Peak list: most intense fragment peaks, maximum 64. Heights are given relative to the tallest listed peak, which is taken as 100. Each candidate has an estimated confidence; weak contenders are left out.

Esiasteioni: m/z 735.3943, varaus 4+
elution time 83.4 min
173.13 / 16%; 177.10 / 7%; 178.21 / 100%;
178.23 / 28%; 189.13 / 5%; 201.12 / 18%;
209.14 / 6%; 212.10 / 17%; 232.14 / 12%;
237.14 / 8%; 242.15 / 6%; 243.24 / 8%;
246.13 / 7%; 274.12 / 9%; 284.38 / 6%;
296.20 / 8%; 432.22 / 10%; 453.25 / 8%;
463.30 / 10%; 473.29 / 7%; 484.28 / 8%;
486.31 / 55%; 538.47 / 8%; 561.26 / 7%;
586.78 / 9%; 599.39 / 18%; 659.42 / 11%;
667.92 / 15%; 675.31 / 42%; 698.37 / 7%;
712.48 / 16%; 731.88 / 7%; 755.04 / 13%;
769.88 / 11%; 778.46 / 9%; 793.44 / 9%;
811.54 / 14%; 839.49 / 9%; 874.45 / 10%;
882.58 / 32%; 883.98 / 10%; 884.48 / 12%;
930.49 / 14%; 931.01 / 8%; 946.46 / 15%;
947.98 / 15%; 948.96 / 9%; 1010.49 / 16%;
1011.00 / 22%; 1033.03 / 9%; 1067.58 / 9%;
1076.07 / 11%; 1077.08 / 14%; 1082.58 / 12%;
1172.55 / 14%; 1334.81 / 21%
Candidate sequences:
1. HVLLTIK[GG]C[Carbamidomethyl]LLIHPNPESALNEEAGR 90%
Modified residues: a diglycine remnant of ubiquitin on K7 and carbamidomethylation on C8; Formula: C128H212N38O39S; Calculated mass: 2937.5495 Da; Bond coverage: 11 of 24; Protein: Ubiquitin-conjugating enzyme E2 S (UBE2S, Q16763); Position in protein: 111-135; Taxon: Homo sapiens; Precursor neutral mass: 2937.548 Da; Order taken from the database: H1-V2, T5-K7, L9-H12, P13-N14, P15-E16, S17-L19, E22-A23, G24-R25
Matched peaks: 675.31 is y6, 1010.49 is y18++, 946.46 is y9, 1172.55 is y11, 930.49 is y17++, 232.14 is y2, 659.42 is b6-H2O, 463.30 is b4, 432.22 is y4, 586.78 is y11++, 1067.58 is b18-NH3++, 778.46 is b12++, 793.44 is b20+++, 237.14 is b2, 561.26 is y5, 209.14 is a2

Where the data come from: This sample is of Homo sapiens origin. Sample conditions: strain: HEK293T; material: cells; genotype: mysterin RING finger mutant (H4014N) overexpression; extract: K-ε-GG ubiquitin remnant peptide enrichment. Enzyme used for proteolysis: trypsin. Acquired on Orbitrap Fusion Lumos with HCD.